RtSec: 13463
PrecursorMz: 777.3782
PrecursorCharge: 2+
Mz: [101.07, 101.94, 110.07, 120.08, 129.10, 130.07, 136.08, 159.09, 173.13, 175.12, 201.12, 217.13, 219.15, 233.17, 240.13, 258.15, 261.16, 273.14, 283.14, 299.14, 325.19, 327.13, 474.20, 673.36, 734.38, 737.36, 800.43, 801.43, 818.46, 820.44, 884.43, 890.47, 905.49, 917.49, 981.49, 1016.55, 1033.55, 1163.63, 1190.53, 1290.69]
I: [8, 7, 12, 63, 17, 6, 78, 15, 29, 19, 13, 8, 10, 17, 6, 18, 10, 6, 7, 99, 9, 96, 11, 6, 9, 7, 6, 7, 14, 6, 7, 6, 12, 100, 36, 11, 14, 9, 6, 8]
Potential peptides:
1) YYFVPFSQSM[+15.9949]LR, 99%
Modified residues: oxidation on M10 | Molecular formula: C74H104N16O19S | Theoretical neutral mass: 1552.7384 Da | Precursor error: +2.2 ppm | Backbone bonds with an ion: 6 of 11 | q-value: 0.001 | Residues the ladder does not order: S7-L11
Annotated peaks: Q immonium at 101.07, F immonium at 120.08, Y immonium at 136.08, y1 at 175.12, a2 at 299.14, b2 at 327.13, b3 at 474.20, y6-CH4SO at 673.36, y6 at 737.36, y7-CH4SO at 820.44, y7 at 884.43, y8-CH4SO at 917.49, y8 at 981.49, y9-CH4SO at 1016.55, y10-CH4SO at 1163.63

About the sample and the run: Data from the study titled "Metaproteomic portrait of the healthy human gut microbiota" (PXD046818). Re-analysis of ten public label-free fecal metaproteomics datasets from healthy adults across several countries, aiming to define core and variable gut microbial functions and taxon contributions to metabolic pathways. Results are rank-based or averaged across datasets because preparation and analytical methods differ. The sample: organism: human gut metagenome; material: feces; clinical group: healthy. The digest was prepared with trypsin. The fragmentation method was HCD, and the measurements were made on orbitrap.